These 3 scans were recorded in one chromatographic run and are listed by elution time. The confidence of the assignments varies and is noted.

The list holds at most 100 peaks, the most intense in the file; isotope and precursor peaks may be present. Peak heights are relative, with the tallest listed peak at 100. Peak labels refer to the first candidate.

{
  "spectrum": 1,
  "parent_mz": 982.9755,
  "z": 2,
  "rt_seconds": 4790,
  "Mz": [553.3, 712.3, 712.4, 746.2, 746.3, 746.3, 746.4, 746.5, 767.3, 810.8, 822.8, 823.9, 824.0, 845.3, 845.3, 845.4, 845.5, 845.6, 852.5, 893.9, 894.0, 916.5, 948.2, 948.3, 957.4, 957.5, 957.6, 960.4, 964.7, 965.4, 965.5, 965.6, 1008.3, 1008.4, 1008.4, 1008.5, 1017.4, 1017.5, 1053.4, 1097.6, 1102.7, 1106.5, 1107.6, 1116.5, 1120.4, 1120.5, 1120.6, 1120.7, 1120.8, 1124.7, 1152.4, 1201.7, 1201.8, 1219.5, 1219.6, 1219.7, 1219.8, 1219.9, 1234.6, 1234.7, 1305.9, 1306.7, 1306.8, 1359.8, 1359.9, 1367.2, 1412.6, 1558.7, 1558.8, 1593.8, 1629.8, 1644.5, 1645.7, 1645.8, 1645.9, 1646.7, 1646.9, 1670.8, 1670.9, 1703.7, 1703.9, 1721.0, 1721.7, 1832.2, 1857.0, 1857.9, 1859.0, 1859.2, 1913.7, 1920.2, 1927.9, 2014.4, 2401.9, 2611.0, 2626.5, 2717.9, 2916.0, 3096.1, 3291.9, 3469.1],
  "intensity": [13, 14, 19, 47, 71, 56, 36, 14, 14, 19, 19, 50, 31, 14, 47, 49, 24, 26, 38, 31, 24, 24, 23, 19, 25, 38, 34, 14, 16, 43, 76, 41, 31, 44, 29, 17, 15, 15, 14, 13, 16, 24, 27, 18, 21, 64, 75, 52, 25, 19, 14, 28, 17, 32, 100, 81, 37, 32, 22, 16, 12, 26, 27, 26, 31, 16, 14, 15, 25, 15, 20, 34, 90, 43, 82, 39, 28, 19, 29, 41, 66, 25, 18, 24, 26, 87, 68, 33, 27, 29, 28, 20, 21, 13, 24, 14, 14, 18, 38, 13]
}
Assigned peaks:
y7+ 746.3
y8+ 845.4
b10+ 957.5
y9+ 1008.4
b11-H2O+ 1102.7
y10+ 1107.6
b11+ 1120.6
b12-H2O+ 1201.7
b12+ 1219.6
y12+ 1306.8
a14+ 1359.8
y15+ 1593.8
Top candidate: NGSITSVQAVYVPADDLTD
Match confidence: highly likely

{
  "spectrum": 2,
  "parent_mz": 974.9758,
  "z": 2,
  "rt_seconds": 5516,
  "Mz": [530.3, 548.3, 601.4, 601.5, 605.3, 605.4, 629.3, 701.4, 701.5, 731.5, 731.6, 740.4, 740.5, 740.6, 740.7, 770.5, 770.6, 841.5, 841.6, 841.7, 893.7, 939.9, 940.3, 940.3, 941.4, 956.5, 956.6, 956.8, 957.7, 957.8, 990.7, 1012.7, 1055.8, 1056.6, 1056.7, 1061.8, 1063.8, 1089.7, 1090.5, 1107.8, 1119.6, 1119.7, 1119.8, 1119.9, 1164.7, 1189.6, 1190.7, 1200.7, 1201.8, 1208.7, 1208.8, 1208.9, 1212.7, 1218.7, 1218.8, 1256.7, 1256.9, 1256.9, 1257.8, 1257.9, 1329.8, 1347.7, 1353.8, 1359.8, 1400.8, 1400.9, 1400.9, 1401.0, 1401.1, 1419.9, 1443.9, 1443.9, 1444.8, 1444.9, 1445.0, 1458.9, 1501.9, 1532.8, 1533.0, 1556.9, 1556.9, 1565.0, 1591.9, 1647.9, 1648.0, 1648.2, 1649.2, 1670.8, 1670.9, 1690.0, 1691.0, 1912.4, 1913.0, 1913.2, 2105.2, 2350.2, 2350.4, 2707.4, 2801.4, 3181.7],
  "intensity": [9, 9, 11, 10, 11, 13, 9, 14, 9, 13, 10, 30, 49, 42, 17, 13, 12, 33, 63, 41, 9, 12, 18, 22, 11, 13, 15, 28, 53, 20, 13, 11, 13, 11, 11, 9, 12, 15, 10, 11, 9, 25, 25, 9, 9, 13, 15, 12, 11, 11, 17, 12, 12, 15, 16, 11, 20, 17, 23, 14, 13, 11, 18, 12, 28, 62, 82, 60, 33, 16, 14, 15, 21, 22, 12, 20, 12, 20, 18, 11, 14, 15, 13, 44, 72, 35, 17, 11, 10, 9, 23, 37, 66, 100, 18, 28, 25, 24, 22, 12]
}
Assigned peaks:
y5+ 530.3
y6+ 601.4
y9+ 990.7
y10+ 1119.8
a10+ 1190.7
b10-H2O+ 1200.7
b10-H2O+ 13C 1201.8
b10+ 1218.8
y11+ 1256.9
b11-H2O+ 1329.8
b11+ 1347.7
b12-H2O+ 1400.9
y12+ 1419.9
b13-NH3+ 1458.9
y13+ 1532.8
b14-H2O+ 1556.9
y14+ 1648.0
b15-NH3+ 1670.8
Top candidate: EGNDLYHEFIEAGVLNK with an M+1 precursor
Match confidence: highly likely

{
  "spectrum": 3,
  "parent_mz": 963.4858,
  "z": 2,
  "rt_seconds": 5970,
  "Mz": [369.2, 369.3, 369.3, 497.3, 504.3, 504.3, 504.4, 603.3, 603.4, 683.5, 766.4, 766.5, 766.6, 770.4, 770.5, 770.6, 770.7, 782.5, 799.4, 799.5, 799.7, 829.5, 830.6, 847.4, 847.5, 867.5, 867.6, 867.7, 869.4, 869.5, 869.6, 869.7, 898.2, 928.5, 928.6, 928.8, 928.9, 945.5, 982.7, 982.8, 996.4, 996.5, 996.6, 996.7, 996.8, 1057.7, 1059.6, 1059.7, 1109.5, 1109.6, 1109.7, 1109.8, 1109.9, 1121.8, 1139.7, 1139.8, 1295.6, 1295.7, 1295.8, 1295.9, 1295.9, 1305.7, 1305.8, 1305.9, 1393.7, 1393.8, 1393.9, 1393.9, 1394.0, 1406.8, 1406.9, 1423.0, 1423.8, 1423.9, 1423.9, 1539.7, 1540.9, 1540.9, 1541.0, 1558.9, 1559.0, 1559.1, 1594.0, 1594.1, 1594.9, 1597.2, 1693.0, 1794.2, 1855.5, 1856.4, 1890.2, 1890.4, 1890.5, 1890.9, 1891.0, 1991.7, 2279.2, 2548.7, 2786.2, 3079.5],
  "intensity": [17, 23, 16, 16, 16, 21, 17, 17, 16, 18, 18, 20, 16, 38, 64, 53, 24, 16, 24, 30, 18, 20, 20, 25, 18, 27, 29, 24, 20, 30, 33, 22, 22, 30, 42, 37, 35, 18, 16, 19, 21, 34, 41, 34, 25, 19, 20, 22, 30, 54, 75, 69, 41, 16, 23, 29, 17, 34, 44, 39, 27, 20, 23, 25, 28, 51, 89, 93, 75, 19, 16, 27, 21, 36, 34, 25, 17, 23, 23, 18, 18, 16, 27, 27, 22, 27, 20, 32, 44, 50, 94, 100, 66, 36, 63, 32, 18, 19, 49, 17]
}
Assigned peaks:
y5+ 504.3
y6+ 603.3
y7+ 766.5
b7-H2O+ 799.5
y8+ 867.6
y9+ 996.6
b9+ 1059.7
y10+ 1109.7
y12+ 1295.8
b11-H2O+ 1305.9
y13-NH3+ 1406.8
y13+ 1423.9
y15+ 1594.0
Top candidate: (+57.02)-FQGIQSVLETYVGNDAK
Match confidence: about even

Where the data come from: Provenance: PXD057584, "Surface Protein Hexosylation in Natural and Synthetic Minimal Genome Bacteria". Organisms in this study: Mycoplasmoides genitalium G37 and Mycoplasma mycoides subsp. capri str. GM12. Experimental condition: strain: JCVI-Syn3A; material: membrane-enriched cell fraction; genotype: synthetic minimal genome; medium: SP4 medium with 3 mg/mL maltose; time: stationary phase; extract: trypsin/Lys-C digest, C18 cleanup. Peptides were produced with trypsin as the protease. The peptides were measured on LTQ Orbitrap Velos Pro. Fragment masses are of low resolution, good to about 0.5 m/z.